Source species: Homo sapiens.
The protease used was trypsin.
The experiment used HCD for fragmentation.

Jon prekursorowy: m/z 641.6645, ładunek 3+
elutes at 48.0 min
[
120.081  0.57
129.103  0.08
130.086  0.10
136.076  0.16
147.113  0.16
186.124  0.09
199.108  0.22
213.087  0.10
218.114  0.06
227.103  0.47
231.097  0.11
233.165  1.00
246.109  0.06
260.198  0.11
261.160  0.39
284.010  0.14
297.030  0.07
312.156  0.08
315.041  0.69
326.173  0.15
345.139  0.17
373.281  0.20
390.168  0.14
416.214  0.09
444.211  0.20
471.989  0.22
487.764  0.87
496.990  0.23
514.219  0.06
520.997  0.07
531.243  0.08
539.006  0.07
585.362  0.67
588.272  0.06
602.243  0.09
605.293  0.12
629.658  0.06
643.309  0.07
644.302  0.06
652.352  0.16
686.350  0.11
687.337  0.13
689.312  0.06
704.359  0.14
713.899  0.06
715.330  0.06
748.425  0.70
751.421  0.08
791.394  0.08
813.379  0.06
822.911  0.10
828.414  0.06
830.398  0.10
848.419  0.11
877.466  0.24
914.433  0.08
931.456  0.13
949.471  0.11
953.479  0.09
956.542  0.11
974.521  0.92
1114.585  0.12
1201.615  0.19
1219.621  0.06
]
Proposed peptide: FLTENVSGTPEYPDLLK [very strong, 99%]
Mods: none
Formula: C88H135N19O29
Calculated monoisotopic mass: 1921.9673 Da
Share of listed intensity explained: 77%
From protein: Grainyhead-like protein 3 homolog (GRHL3, Q8TE85)
Observed mass: 1921.972 Da
Order not shown by the fragments: F1-L2, T3-N5, P13-D14
Ions assigned:
233.17	a2
974.52	y8
487.76	y8++
748.43	y6
585.36	y5
120.08	immonium F
227.10	int PE
261.16	b2
877.47	y7
199.11	int TP
373.28	y3
444.21	int TENV
1201.62	y11-H2O
345.14	int TEN
136.08	immonium Y
147.11	y1
326.17	int PDL
390.17	int PEY
704.36	b6
687.34	b6-NH3
931.46	b9-H2O
605.29	b5
1114.59	y10-H2O
848.42	b8
231.10	int TE
260.20	y2
686.35	b6-H2O
949.47	b9
130.09	y1-NH3
213.09	int PD
830.40	b8-H2O
822.91	y15-H2O++
602.24	int PEYPD
129.10	y1-H2O
791.39	b7
715.33	int PEYPDL
588.27	b5-NH3
246.11	int SGT
1219.62	y11